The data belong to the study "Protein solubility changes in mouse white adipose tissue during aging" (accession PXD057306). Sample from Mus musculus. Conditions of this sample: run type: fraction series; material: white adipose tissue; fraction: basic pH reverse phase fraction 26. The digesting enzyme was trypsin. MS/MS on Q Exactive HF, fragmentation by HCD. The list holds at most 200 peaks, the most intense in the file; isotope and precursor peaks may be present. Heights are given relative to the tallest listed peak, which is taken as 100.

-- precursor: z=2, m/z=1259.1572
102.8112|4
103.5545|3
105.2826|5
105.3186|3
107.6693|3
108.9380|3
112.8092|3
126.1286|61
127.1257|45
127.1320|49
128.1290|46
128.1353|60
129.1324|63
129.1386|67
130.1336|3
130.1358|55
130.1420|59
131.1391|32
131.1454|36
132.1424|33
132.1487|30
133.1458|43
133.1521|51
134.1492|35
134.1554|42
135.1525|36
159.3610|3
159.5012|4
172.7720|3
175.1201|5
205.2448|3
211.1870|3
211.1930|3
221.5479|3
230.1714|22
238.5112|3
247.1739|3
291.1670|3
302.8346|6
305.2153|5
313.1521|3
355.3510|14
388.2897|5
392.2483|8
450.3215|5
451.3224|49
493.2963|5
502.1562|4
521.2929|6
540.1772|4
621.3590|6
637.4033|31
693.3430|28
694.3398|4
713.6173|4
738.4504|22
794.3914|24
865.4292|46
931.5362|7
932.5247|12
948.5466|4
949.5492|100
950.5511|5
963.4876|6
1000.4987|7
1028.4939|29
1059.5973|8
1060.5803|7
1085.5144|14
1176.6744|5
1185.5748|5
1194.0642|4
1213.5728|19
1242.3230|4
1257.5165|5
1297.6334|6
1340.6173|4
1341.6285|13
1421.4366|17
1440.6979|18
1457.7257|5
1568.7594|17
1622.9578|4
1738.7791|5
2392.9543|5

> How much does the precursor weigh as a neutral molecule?
2516.300 Da, where the mass equals 2 times (m/z − 1.00728).

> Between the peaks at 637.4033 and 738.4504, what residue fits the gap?
Here the gap is 101.0471, a match for threonine (T) with its residue mass of 101.0477.

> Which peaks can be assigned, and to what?
mz,ion
126.13,tag reporter
127.13,tag reporter
127.13,tag reporter
128.13,tag reporter
128.14,tag reporter
129.13,tag reporter
129.14,tag reporter
130.13,tag reporter
130.14,tag reporter
130.14,tag reporter
131.14,tag reporter
131.15,tag reporter
132.14,tag reporter
132.15,tag reporter
133.15,tag reporter
133.15,tag reporter
134.15,tag reporter
134.16,tag reporter
135.15,tag reporter
305.22,whole tag
313.15,PNT internal
392.25,b(1)
451.32,y(1)
493.30,a(2)
521.29,b(2)
637.40,y(2)
693.34,b(4)
738.45,y(3)
794.39,b(5)
865.43,b(6)
931.54,y(5)-H2O
932.52,y(5)-NH3
949.55,y(5)
950.55,y(5) M+1
1000.50,a(7)
1028.49,b(7)
1059.60,y(6)-H2O
1060.58,y(6)-NH3
1085.51,b(8)
1176.67,y(7)
1185.57,a(9)
1213.57,b(9)
1341.63,b(10)
1440.70,b(11)
1568.76,b(12)

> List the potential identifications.
[+304.2071]-SEGDTAYGQQVQPNTWK[+304.2071] - 0.99

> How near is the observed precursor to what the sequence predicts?
m/z calculated: 1259.1469. Resulting error: +8.2 ppm.